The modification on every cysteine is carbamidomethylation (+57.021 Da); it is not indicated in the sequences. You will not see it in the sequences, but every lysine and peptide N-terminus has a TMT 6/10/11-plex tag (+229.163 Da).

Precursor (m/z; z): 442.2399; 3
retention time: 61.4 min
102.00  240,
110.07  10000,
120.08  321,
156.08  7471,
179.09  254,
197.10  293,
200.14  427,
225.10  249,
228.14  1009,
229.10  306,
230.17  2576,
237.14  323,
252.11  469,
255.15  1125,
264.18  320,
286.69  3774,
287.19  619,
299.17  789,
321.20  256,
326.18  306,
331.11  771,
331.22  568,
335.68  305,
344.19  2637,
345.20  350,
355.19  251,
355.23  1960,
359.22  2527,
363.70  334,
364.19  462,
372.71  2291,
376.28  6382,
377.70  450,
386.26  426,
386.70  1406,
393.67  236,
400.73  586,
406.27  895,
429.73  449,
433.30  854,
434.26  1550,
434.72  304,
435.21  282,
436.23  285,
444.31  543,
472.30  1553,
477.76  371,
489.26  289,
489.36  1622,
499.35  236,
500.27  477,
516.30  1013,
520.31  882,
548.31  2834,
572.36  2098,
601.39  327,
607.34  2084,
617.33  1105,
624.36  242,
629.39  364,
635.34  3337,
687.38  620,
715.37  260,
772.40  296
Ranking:
1. GFNSHNLAVH [99%]
Matched intensity: 54% | Backbone bonds with an ion: 8 of 9 | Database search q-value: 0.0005 | Protein: phospholipase D (Dhaf_2987, B8FYT7) | Residues: 150-159 | Specificity: one end was not made by the enzyme | Residues the ladder does not order: N6-L7
Ions assigned:
102.00  240 "n/a",
110.07  10000 "imm. H",
120.08  321 "imm. F",
156.08  7471 "y1+",
179.09  254 "n/a",
197.10  293 "int(SH-CO)",
200.14  427 "int(NL-CO)",
225.10  249 "int(SH)",
228.14  1009 "int(NL)",
229.10  306 "n/a",
230.17  2576 "cleaved tag",
237.14  323 "y2-H2O+",
252.11  469 "int(HN)",
255.15  1125 "y2+",
264.18  320 "n/a",
286.69  3774 "n/a",
287.19  619 "b1+",
299.17  789 "int(NLA)",
321.20  256 "n/a",
326.18  306 "y3+",
331.11  771 "n/a",
331.22  568 "n/a",
335.68  305 "n/a",
344.19  2637 "n/a",
345.20  350 "n/a",
355.19  251 "n/a",
355.23  1960 "n/a",
359.22  2527 "n/a",
363.70  334 "n/a",
364.19  462 "n/a",
372.71  2291 "n/a",
376.28  6382 "n/a",
377.70  450 "b5-H2O++",
386.26  426 "n/a",
386.70  1406 "b5++",
393.67  236 "n/a",
400.73  586 "n/a",
406.27  895 "a2+",
429.73  449 "n/a",
433.30  854 "n/a",
434.26  1550 "b2+",
434.72  304 "b6-H2O++",
435.21  282 "b6-NH3++",
436.23  285 "parent-H2O+++",
444.31  543 "n/a",
472.30  1553 "n/a",
477.76  371 "n/a",
489.26  289 "n/a",
489.36  1622 "n/a",
499.35  236 "n/a",
500.27  477 "b7++",
516.30  1013 "n/a",
520.31  882 "a3+",
548.31  2834 "b3+",
572.36  2098 "n/a",
601.39  327 "n/a",
607.34  2084 "a4+",
617.33  1105 "b4-H2O+",
624.36  242 "n/a",
629.39  364 "n/a",
635.34  3337 "b4+",
687.38  620 "n/a",
715.37  260 "n/a",
772.40  296 "b5+"

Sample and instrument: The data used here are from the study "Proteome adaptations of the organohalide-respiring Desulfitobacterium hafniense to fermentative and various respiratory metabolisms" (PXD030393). Sampled organism(s): Desulfitobacterium hafniense DCB-2. Sample conditions: strain: DCB-2; material: cells; extract: OFF-Gel peptide fraction; fraction: 10. The digest was prepared with trypsin. MS2 spectra: HCD, acquired on Orbitrap Fusion Lumos.